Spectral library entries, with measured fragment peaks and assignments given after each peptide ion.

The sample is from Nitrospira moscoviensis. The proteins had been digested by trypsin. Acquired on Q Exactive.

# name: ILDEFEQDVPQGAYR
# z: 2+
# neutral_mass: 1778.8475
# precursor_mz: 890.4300
136.075(72) imm(Y)
153.584(52)
175.118(303) y1
199.180(281) a2
209.051(81)
221.708(69)
227.173(70) b2
229.117(52) internal-LD
245.076(164) internal-DE
249.120(52) internal-EF-CO
250.117(70)
277.117(104) internal-EF
278.112(193)
301.227(62)
329.221(45)
338.180(84) y2
342.202(151) b3
343.232(66)
349.151(141)
355.121(55)
358.157(56) internal-LDE
368.189(59)
392.143(117) internal-DEF
399.669(45)
439.231(75)
444.279(54)
466.239(84) y4
470.350(66)
471.243(89) b4
557.966(42)
574.294(54)
618.324(54)
674.323(77) y6-NH3
691.348(999) y6
790.417(472) y7
819.435(59)
872.454(77)
905.444(204) y8
1016.471(55) y9-NH3
1033.505(155) y9
1162.542(218) y10
1309.615(107) y11
1553.674(160) y13
//
Probability correct: 0.99